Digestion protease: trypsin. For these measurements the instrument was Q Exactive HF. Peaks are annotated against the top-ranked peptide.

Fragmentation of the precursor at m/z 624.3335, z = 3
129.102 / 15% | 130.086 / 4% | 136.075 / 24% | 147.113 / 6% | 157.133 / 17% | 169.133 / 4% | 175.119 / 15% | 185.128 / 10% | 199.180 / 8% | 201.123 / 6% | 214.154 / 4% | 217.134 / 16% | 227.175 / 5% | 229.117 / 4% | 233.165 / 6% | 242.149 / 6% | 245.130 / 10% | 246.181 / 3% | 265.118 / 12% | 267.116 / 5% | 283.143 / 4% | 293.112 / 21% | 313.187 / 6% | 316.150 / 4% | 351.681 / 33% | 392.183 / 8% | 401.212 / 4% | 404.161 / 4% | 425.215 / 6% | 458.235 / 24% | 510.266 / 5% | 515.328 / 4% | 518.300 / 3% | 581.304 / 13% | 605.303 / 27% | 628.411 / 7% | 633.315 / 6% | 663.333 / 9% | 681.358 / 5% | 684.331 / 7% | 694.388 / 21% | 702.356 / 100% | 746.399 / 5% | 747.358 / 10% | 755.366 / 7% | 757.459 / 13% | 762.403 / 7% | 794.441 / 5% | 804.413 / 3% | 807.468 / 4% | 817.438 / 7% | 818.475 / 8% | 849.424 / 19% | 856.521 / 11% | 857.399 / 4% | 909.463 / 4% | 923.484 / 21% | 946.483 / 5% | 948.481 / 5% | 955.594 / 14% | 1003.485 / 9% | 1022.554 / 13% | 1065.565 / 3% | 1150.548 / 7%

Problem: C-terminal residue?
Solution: The residue is arginine (R).

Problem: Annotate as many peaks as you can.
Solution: {"175.119": "y1 +R", "401.212": "y3 +PE", "458.235": "y4 +G", "605.303": "y5 +F", "702.356": "y6 +P", "351.681": "y6^2", "849.424": "y7 +F", "425.215": "y7^2", "518.300": "b4", "681.358": "b5 +Y", "794.441": "b6 +L", "923.484": "b7 +E", "1022.554": "b8 +V", "233.165": "a2", "201.123": "int(EV-28)", "217.134": "int(FP-28)", "229.117": "int(EV)", "245.130": "int(FP)", "265.118": "int(EY-28)", "293.112": "int(EY)", "136.075": "immonium Y"}

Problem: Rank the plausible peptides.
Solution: FIKEYLEVFPFGPER (probable, 90%)
Probably co-isolated: ALQLMYFFTAGHDEVK, 3+, precursor 623.98. Ions: y1 147.113, b2 185.128, y2 246.181, b3 313.187, y6 684.331, y7 755.366, y9 1003.485, y10 1150.548